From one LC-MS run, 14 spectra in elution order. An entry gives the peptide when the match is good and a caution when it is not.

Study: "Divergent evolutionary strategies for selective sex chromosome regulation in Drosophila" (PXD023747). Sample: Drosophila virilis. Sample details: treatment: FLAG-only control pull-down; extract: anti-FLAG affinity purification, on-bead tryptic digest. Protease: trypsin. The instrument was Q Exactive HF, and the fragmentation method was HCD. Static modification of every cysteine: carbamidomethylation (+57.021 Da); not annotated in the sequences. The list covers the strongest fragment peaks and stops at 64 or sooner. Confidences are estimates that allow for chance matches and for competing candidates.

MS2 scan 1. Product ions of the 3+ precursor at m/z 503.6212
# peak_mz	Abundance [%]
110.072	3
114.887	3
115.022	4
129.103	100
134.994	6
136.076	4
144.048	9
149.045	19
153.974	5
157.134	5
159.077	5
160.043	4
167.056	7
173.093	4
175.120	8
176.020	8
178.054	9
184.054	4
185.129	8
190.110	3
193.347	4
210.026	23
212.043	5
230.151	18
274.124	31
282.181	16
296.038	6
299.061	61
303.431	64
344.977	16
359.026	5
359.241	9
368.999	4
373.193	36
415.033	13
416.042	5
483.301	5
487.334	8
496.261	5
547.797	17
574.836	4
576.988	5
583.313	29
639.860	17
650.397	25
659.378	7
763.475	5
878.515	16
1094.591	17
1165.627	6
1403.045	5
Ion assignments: y1 +R at 175.120, y3 +LA at 359.241, y4 +K at 487.334, y5 +Y at 650.397, y6 +L at 763.475, y7 +D at 878.515, y9 +SE at 1094.591, y9²⁺ at 547.797, y10 +A at 1165.627, y10²⁺ at 583.313, y11²⁺ +I at 639.860, b2 +TK at 230.151, b7²⁺ at 373.193, b5-H2O at 483.301, imm. Y at 136.076
Suggested sequence: TKIASEDLYKLAR via the M+1 peak
ID confidence: confident
Other candidates: none

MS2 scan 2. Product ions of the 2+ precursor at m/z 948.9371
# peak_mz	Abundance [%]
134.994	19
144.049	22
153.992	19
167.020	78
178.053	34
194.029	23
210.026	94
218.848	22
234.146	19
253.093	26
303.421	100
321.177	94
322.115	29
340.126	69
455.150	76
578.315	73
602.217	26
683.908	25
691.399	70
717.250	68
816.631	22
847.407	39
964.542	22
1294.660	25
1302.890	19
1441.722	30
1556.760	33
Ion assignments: y2 +SK at 234.146, y3 +S at 321.177, y6 +GSI at 578.315, y7 +L at 691.399, y10 +SSV at 964.542, y13 +DSQ at 1294.660, y14 +F at 1441.722, y15 +D at 1556.760, y16²⁺ +H at 847.407, b3 +SDH at 340.126, b4 +D at 455.150, b5 +F at 602.217, b6 +D at 717.250, b3-H2O at 322.115, int DH at 253.093
Suggested sequence: SDHDFDSQSSVLGSISSK via the M+1 peak
ID confidence: confident
Other candidates: none

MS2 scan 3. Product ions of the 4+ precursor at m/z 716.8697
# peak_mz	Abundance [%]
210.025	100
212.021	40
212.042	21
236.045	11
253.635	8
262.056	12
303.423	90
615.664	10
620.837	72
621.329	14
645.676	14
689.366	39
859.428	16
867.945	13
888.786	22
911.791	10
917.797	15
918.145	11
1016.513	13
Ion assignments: y10²⁺ at 620.837, y11²⁺ +H at 689.366, y14²⁺ +EVE at 867.945, y16³⁺ +SI at 645.676, y22³⁺ at 859.428, b10 at 1016.513
Suggested sequence: LSSLGREADSIEVEHPEEAQLIRER via the M+1 peak
ID confidence: probable
Other candidates: none

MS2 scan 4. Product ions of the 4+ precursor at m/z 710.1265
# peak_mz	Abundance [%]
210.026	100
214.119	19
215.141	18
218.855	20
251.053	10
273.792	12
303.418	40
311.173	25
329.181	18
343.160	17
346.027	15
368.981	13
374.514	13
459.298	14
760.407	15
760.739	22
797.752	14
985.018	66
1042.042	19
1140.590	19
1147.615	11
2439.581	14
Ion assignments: y4 at 459.298, y18²⁺ at 985.018, y19²⁺ +N at 1042.042, y21³⁺ +PV at 760.407, b2 +TI at 215.141, b3 +N at 329.181, y10-NH3 at 1140.590, b3-H2O at 311.173, int NVE at 343.160, y21³⁺+i at 760.739
Suggested sequence: TINVEPVNPAEIGKSENDNNLKAIQK via the M+2 peak
ID confidence: possible
Other candidates: none

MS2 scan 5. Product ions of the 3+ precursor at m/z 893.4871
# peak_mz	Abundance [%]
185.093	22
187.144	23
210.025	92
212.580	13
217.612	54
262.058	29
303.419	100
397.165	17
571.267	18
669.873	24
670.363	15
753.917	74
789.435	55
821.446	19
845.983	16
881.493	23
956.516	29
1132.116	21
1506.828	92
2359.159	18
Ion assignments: y8 at 956.516, y12²⁺ at 669.873, y14 +PA at 1506.828, y14²⁺ at 753.917, y15²⁺ +A at 789.435, y16²⁺ +L at 845.983, y17²⁺ +A at 881.493, a2 at 187.144
Suggested sequence: TITTPETTAALAPAPITAPKPTTEQR via the M+1 peak
ID confidence: possible
Other candidates: none

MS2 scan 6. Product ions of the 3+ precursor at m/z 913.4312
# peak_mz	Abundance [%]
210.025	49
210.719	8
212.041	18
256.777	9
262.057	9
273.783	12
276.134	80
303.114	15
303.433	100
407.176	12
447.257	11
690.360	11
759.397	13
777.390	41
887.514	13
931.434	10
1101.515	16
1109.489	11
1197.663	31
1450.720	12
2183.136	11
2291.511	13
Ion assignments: y6 at 759.397, y10 at 1197.663, b2 +FQ at 276.134, b3 +M at 407.176
Suggested sequence: FQMIQQTVCDECPNVKLVNEER via the M+1 peak
ID confidence: possible
Other candidates: none

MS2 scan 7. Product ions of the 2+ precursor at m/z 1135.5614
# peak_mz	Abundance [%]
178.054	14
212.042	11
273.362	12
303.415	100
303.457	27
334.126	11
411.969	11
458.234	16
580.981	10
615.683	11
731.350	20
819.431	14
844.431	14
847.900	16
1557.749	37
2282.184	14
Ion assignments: y4 at 458.234, y6 +CL at 731.350, y7 +I at 844.431, y13 at 1557.749
Suggested sequence: ITATTSHNEDEILICLPGER via the M+1 peak
ID confidence: probable
Other candidates: none

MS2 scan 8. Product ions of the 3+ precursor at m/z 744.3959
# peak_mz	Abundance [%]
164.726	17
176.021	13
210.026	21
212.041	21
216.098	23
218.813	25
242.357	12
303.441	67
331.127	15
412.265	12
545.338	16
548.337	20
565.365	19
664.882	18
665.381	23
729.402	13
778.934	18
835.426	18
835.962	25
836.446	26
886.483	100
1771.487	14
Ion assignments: y6 at 835.426, y11²⁺ at 664.882, y12²⁺ +E at 729.402, y13²⁺ +V at 778.934, y14²⁺ +N at 835.962, y15²⁺ +T at 886.483, b2 +TN at 216.098, b3 +D at 331.127, y11²⁺+i at 665.381
Suggested sequence: TNDKTNVEPLLVAPFEMRR via the M+1 peak
ID confidence: probable
Other candidates: none

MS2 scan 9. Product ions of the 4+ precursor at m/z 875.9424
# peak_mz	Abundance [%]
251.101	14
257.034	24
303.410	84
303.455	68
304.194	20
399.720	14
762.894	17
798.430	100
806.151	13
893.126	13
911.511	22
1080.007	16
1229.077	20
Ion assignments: y6 at 798.430, y6²⁺ at 399.720, y7 +L at 911.511, b13²⁺ at 762.894, b18²⁺ at 1080.007, b21-H2O²⁺ at 1229.077, a2 at 251.101
Suggested sequence: DYGPNPHLRPTYLPYMQDTQSILPPDRWK via the M+2 peak
ID confidence: possible
Other candidates: none

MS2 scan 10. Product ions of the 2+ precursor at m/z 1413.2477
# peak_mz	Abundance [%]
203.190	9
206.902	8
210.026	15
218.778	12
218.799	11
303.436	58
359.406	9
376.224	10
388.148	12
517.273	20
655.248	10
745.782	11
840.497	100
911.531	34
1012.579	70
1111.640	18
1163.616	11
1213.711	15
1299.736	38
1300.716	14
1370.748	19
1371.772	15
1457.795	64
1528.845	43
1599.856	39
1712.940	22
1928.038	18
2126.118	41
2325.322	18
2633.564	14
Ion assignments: y4 at 517.273, y7 +PII at 840.497, y8 +A at 911.531, y9 +T at 1012.579, y10 +V at 1111.640, y12 +ST at 1299.736, y13 +A at 1370.748, y14 +S at 1457.795, y15 +A at 1528.845, y16 +A at 1599.856, y17 +L at 1712.940, y19 +SQ at 1928.038, y21 +PT at 2126.118, int DSNA at 388.148
Suggested sequence: IDSNAPTPTSQLAASASTVTAPIIEVNR via the M+1 peak
ID confidence: probable
Other candidates: none

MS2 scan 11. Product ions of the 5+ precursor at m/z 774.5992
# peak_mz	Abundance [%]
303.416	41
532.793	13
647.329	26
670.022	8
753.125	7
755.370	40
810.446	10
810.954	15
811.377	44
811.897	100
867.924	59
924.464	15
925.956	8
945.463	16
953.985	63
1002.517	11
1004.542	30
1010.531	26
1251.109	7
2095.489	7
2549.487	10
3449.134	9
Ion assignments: y8²⁺ at 532.793, y10²⁺ +ND at 647.329, y12²⁺ +TD at 755.370, y13²⁺ +I at 811.897, y16²⁺ +GNL at 953.985, y17²⁺ +I at 1010.531, b15²⁺ at 811.377, b16²⁺ +I at 867.924, b17²⁺ +L at 924.464, y16-NH3²⁺ at 945.463
Suggested sequence: ASHHMEHTLKGSYAAILIGNLITDNDQYETIVRR via the M+2 peak
ID confidence: possible
Other candidates: none

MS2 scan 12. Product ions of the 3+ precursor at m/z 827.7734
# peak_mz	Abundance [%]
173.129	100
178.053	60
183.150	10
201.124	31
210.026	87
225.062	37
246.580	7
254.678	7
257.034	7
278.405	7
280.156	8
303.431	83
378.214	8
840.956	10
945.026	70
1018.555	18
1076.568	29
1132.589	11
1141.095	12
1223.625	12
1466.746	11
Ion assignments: y10 at 1223.625, y12 +DK at 1466.746, y16²⁺ at 945.026, y17²⁺ +F at 1018.555, b2 +SL at 201.124, a2 at 173.129
Suggested sequence: SLEDFPLLVDKLSQKTFENEK via the M+1 peak
ID confidence: probable
Other candidates: none

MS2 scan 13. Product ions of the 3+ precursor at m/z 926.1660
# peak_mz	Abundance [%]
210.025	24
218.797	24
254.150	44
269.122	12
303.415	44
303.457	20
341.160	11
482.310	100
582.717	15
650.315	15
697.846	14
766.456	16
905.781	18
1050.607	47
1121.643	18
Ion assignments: y4 at 482.310, y8 at 766.456, y12 at 1050.607, y13 +A at 1121.643
Suggested sequence: NAGLGNAGGGIMANTIVAAAGGGIGGAVPPIR via the M+2 peak
ID confidence: possible
Other candidates: none

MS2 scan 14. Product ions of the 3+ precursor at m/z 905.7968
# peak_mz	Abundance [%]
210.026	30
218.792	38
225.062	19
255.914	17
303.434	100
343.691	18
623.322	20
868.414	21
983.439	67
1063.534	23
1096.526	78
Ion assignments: y7 at 868.414, y8 +D at 983.439, y9 +L at 1096.526, b9 at 1063.534, b11-H2O²⁺ at 623.322
Suggested sequence: IFEKSESIEISELILDFDEDSKK via the M+1 peak
ID confidence: possible
Other candidates: none